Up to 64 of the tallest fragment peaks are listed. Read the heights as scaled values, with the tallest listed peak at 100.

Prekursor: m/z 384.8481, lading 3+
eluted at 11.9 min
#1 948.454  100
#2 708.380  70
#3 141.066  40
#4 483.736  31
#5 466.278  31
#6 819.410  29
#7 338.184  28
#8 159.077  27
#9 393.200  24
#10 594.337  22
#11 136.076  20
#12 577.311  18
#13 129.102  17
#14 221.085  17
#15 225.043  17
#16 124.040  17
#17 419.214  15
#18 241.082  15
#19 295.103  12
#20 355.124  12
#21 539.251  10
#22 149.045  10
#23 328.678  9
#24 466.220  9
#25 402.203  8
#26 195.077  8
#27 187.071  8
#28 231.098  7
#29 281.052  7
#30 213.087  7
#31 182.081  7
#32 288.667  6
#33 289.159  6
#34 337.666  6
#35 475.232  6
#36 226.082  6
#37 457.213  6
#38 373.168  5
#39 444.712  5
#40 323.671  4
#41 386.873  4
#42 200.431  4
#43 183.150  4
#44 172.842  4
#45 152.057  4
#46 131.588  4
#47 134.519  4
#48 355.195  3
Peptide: GEEENQKRY [0.99]
PTMs: none
Formula: C47H73N15O19
Calculated monoisotopic mass: 1151.5207 Da
Intensity explained: 58%
Bond coverage: 7 of 8
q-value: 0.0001
Species: Homo sapiens
Order taken from the database: G1-E2
Fragment matches: immonium Y at 136.076, a2+ at 159.077, y1+ at 182.081, b2+ at 187.071, y4-NH3++ at 289.159, y2+ at 338.184, y6++ at 419.214, y3+ at 466.278, y7++ at 483.736, y8-H2O++ at 539.251, y4-NH3+ at 577.311, y4+ at 594.337, y5+ at 708.380, y6-H2O+ at 819.410, y7-H2O+ at 948.454

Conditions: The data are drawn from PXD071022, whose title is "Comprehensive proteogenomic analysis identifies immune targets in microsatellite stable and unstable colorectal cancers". The sample is from Homo sapiens. The sample: material: primary tumor tissue (sigmoid colon); clinical group: colon adenocarcinoma; extract: HLA class I peptides (W6/32 immunoprecipitation). Which protease was used? None; the peptides were measured undigested. Tandem mass spectra were obtained on Orbitrap Ascend.